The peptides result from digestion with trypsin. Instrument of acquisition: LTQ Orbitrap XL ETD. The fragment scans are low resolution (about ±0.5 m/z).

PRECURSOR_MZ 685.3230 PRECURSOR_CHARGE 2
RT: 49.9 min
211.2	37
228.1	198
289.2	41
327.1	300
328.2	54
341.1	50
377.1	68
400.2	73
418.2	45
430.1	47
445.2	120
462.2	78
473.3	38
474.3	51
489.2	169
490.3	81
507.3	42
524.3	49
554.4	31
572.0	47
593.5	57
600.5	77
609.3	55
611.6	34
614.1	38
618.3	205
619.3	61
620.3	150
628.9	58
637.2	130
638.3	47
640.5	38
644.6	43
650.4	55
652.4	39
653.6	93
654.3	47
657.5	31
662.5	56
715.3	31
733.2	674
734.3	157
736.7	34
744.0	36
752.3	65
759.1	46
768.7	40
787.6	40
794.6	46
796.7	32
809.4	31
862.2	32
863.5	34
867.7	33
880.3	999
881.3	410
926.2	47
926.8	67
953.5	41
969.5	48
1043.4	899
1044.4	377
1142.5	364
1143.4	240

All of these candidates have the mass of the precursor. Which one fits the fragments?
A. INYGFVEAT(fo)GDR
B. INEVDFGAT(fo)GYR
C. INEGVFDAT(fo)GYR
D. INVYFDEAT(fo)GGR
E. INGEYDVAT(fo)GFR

Candidate D. The matched b and y ions number 5 for A, 9 for B, 6 for C, 15 for D and 5 for E.

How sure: 90%
What each peak is:
y3	289.2
y4	418.2
y5	489.2
y6	618.3
y7	733.2
y8	880.3
y9	1043.4
y10	1142.5
b2	228.1
b3	327.1
b5	637.2
b6	752.3
y4-H2O	400.2
y7-H2O	715.3
b2-NH3	211.2
b4-NH3	473.3
b5-NH3	620.3
a4	462.2
a5	609.3
b5 isotope	638.3
y9 isotope	1044.4
y10 isotope	1143.4